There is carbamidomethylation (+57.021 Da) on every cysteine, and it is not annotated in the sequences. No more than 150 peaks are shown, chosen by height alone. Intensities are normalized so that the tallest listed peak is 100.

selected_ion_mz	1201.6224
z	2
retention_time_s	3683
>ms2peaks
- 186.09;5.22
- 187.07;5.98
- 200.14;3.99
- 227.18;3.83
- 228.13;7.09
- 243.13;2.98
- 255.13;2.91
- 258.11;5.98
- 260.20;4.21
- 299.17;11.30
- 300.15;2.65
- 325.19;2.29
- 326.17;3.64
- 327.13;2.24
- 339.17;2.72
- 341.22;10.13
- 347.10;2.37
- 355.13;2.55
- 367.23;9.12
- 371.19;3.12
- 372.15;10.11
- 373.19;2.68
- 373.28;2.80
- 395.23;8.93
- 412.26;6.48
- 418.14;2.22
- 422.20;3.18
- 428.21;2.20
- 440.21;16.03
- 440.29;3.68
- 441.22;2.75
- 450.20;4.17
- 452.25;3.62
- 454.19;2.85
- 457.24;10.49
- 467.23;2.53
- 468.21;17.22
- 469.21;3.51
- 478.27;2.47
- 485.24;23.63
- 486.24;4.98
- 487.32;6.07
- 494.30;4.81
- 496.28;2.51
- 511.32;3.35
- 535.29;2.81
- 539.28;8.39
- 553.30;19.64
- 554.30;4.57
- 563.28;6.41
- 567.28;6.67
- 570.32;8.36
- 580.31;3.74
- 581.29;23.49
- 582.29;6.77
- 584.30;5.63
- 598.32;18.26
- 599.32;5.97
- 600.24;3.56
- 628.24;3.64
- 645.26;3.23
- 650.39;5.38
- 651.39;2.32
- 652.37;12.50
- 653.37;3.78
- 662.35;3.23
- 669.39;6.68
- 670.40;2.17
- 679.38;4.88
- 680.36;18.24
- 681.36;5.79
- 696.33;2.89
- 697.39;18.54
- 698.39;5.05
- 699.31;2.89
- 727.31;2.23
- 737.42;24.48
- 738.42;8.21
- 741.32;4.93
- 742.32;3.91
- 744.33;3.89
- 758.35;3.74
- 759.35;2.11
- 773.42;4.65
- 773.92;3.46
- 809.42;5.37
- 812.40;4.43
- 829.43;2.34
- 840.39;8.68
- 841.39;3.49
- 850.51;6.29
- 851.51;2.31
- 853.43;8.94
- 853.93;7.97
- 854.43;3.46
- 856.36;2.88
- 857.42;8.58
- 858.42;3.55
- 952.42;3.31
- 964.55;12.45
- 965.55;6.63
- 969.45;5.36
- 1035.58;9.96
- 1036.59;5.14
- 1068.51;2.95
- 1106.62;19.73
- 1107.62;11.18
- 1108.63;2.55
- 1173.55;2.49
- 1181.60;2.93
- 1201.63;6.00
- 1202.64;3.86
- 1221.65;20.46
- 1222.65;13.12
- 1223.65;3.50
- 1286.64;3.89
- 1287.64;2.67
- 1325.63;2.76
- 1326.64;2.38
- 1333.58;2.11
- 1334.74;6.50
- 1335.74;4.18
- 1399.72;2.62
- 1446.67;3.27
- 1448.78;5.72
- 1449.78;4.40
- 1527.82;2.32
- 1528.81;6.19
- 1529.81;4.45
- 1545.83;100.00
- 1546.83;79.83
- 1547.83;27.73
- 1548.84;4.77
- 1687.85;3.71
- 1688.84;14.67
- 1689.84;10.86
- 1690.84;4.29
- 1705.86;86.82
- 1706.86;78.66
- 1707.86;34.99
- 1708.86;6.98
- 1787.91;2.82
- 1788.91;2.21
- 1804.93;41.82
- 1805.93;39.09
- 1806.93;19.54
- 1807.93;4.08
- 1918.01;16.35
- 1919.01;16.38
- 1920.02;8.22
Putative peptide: GEANLLVCPNIDAANISYNLLK (confidence 99%)
PTMs: only the fixed ones; Formula: C105H172N28O34S; Monoisotopic mass: 2401.2311 Da; Mass error: -0.4 ppm; From protein: Malic enzyme (NAD-binding) (maeA, Q0K6Z3); Position in protein: 706-727; Organism: Cupriavidus necator; Neutral mass: 2401.230 Da; Order taken from the database: G1-E2, L21-K22
Annotated peaks: 186.09 internal AN, 187.07 b(2), 200.14 internal NL-CO, 227.18 internal LL, 228.13 internal NL, 258.11 b(3), 260.20 y(2), 299.17 internal ANL, 300.15 internal IDA, 325.19 internal PNI, 341.22 internal NLL, 355.13 b(4)-NH3, 371.19 internal IDAA, 372.15 b(4), 373.19 internal LVC, 373.28 y(3), 412.26 internal ANLL, 428.21 internal EANL, 440.21 internal PNID, 440.29 internal NLLV, 441.22 internal PNID 13C, 457.24 a(5), 467.23 b(5)-H2O, 468.21 b(5)-NH3, 469.21 b(5)-NH3 13C, 485.24 b(5), 486.24 b(5) 13C, 487.32 y(4), 570.32 a(6), 580.31 b(6)-H2O, 581.29 b(6)-NH3, 582.29 b(6)-NH3 13C, 598.32 b(6), 599.32 b(6) 13C, 650.39 y(5), 651.39 y(5) 13C, 669.39 a(7), 670.40 a(7) 13C, 679.38 b(7)-H2O, 680.36 b(7)-NH3, 681.36 b(7)-NH3 13C, 697.39 b(7), 698.39 b(7) 13C, 737.42 y(6), 738.42 y(6) 13C, 773.42 y(14)^2, 773.92 y(14)^2 13C, 829.43 a(8), 840.39 b(8)-NH3, 841.39 b(8)-NH3 13C, 850.51 y(7), 851.51 y(7) 13C, 853.43 y(15)^2, 853.93 y(15)^2 13C, 854.43 y(15)^2 13C2, 857.42 b(8), 858.42 b(8) 13C, 964.55 y(8), 965.55 y(8) 13C, 1035.58 y(9), 1036.59 y(9) 13C, 1068.51 b(10), 1106.62 y(10), 1107.62 y(10) 13C, 1108.63 y(10) 13C2, 1181.60 b(11), 1201.63 p^2, 1221.65 y(11), 1222.65 y(11) 13C, 1223.65 y(11) 13C2, 1334.74 y(12), 1335.74 y(12) 13C, 1448.78 y(13), 1449.78 y(13) 13C, 1527.82 y(14)-H2O, 1528.81 y(14)-NH3, 1529.81 y(14)-NH3 13C, 1545.83 y(14), 1546.83 y(14) 13C, 1547.83 y(14) 13C2, 1548.84 y(14) 13C3, 1687.85 y(15)-H2O, 1688.84 y(15)-NH3, 1689.84 y(15)-NH3 13C, 1690.84 y(15)-NH3 13C2, 1705.86 y(15), 1706.86 y(15) 13C, 1707.86 y(15) 13C2, 1708.86 y(15) 13C3, 1787.91 y(16)-NH3, 1788.91 y(16)-NH3 13C, 1804.93 y(16), 1805.93 y(16) 13C, 1806.93 y(16) 13C2, 1807.93 y(16) 13C3, 1918.01 y(17), 1919.01 y(17) 13C, 1920.02 y(17) 13C2

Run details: Sample origin: Cupriavidus necator H16. Recorded for this sample: strain: H16 (DSM 428); genome: GCA_000009285.2; material: whole cells; setting: chemostat steady state; medium: minimal medium, ammonium limitation (fructose carbon source); dilution rate: 0.20 per hour. Protease: trypsin. Precursors were fragmented using HCD; instrument: Q Exactive HF.